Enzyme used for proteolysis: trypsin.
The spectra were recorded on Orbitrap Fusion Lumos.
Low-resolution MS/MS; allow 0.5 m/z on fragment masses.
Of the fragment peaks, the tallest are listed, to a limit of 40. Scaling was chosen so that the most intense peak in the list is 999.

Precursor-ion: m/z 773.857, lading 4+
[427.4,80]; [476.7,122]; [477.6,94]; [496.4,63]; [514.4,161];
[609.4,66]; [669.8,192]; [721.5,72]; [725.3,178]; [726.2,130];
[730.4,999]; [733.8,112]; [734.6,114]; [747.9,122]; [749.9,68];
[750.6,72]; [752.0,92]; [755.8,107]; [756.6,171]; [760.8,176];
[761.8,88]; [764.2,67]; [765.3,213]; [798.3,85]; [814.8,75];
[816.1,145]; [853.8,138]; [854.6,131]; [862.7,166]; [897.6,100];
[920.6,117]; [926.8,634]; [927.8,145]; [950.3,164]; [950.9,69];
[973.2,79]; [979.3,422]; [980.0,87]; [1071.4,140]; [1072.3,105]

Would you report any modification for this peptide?
No.

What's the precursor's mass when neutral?
(m/z − 1.00728) × 4 = 3091.399 Da.

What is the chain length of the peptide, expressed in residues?
Residue count: 28.

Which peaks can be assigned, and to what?
- y6, 756.6
- y7²⁺, 427.4
- y8²⁺, 476.7
- y14²⁺, 798.3
- y16²⁺, 926.8
- b10²⁺, 514.4
- b14²⁺, 749.9
- b15²⁺, 814.8
- b20²⁺, 1071.4

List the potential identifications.
#1 ASSASEDIHENVEEEQTNVAVPHEVSER (99%)